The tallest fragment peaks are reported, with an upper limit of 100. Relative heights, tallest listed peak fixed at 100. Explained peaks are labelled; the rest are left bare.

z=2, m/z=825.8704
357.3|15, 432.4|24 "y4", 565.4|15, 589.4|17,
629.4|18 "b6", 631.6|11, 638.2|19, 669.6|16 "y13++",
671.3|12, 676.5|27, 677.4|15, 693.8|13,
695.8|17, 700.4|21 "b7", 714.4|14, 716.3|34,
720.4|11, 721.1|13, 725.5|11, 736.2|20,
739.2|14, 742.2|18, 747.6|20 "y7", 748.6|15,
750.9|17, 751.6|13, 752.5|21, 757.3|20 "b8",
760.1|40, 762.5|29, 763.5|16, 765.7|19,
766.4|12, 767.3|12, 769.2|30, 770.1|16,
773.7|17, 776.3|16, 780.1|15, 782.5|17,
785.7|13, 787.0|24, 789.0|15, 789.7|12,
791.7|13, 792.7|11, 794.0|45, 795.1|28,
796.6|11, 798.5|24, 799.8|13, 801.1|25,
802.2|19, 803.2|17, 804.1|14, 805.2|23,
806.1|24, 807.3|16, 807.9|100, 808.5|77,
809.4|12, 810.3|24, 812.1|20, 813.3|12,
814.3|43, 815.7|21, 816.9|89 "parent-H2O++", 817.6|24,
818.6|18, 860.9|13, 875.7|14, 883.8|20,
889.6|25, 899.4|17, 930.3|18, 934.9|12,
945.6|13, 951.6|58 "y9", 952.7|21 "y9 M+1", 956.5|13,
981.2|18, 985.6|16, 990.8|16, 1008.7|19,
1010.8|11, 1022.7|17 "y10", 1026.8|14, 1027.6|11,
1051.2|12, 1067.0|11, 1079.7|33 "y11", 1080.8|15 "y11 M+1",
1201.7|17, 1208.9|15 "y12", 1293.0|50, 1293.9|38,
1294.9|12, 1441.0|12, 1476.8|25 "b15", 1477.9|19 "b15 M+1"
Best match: (+42.01)-AAEEEGAGM(+15.99)DSLSGLR
Chance of being right: 0.99
Mods: acetylation on the N-terminus and oxidation on M9; Precursor error: +3.6 ppm; Matched intensity: 19%; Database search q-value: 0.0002; From protein: Ribosome biogenesis regulatory protein (SELMODRAFT_179961, D8SID1); Organism: Selaginella moellendorffii; Neutral mass: 1649.726 Da; Residues whose order the peaks leave open: A1-E3, D10-L12, S13-L15

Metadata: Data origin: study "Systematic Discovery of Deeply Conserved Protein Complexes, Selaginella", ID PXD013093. The sample under study is from Selaginella moellendorffii. Co-fractionation mass spectrometry of a native protein extract from the spike moss Selaginella moellendorffii to discover conserved protein complexes. One extract from green tissue was separated by size exclusion chromatography and by a triple-column ion exchange series, and each fraction was analysed by LC-MS/MS. Recorded for this sample: run type: fraction series; material: green tissue; extract: native protein extract, size exclusion chromatography; fraction: SEC fraction 05. The digesting enzyme was trypsin. Data were collected on Orbitrap Fusion Lumos. MS2 resolution: low (0.5 m/z tolerance).